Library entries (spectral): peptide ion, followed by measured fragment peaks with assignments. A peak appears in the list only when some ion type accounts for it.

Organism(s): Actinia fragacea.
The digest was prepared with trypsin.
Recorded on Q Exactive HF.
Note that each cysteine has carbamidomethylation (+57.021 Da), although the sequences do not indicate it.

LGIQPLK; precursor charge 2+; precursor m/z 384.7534
101.071	10	imm. Q
129.102	18	y1-H2O
130.086	11	y1-NH3
143.117	16	a2
147.112	31	y1
171.112	21	b2
183.149	11	internal PL-CO
211.143	10	internal PL
242.149	7	internal IQ
260.196	9	y2
299.170	10	internal GIQ
339.202	5	internal IQP
339.238	6	y3-H2O
357.248	100	y3
396.222	5	internal GIQP
412.253	4	b4
467.295	15	y4-H2O
468.278	25	y4-NH3
485.306	13	y4
509.308	3	b5
598.389	14	y5
638.387	3	y6-NH3
655.410	92	y6
Confidence: 99%

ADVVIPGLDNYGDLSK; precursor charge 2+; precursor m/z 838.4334
129.102	3	y1-H2O
136.075	4	imm. Y
201.123	3	internal LS
258.144	6	a3
286.138	56	b3
314.170	4	internal DVV
357.211	14	a4
383.190	5	internal PGLD
385.206	49	b4
470.295	6	a5
498.289	4	b5
589.785	19	y11++
646.327	5	y12++
682.337	5	y6
796.378	9	y7
911.405	5	y8
1024.484	3	y9
1081.505	6	y10
1160.551	5	y11-H2O
1161.539	5	y11-NH3
1178.563	100	y11
1291.651	10	y12
Confidence: 99%

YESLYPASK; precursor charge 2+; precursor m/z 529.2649
102.055	8	imm. E
129.102	14	y1-H2O
136.075	100	imm. Y
147.112	9	y1
234.143	12	y2
265.117	41	a2
293.111	18	b2
402.232	66	y4
565.294	15	y5
765.408	28	y7
894.448	6	y8
Confidence: 99%

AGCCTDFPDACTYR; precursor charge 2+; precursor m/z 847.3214
133.042	33	imm. C(cam)
175.118	13	y1
261.100	6	a3
284.123	14	internal PDA
289.095	23	b3
321.067	6	internal CC
377.110	10	internal CTD
439.228	8	y3
599.257	6	y4
670.295	33	y5
785.319	6	y6
882.373	100	y7
1029.441	43	y8
1144.468	28	y9
1245.515	21	y10
1405.543	14	y11
Confidence: 99%

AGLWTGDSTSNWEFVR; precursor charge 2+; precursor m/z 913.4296
120.080	16	imm. F
159.091	100	imm. W
175.118	22	y1
242.149	18	b3
288.133	9	internal WT
345.156	21	internal WTG
400.232	11	a4
428.227	17	b4
529.273	9	b5
736.373	9	y5
937.445	31	y7
1038.491	26	y8
1125.525	39	y9
1240.547	27	y10
1297.578	90	y11
1398.622	94	y12
1584.706	10	y13
Confidence: 99%

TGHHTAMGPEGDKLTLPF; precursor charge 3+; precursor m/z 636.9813
102.055	6	imm. E
110.071	7	imm. H
131.081	9	a2
159.076	8	b2
263.138	100	y2
296.134	7	b3
433.192	7	b4
534.239	7	b5
587.261	6	b6-H2O
605.275	8	b6
707.826	6	b14-H2O++
708.323	6	b14-NH3++
716.831	6	b14++
736.312	8	b7
758.347	10	b15-H2O++
767.354	7	b15++
793.335	11	b8
814.892	7	b16-H2O++
1191.476	7	b12
Confidence: 99%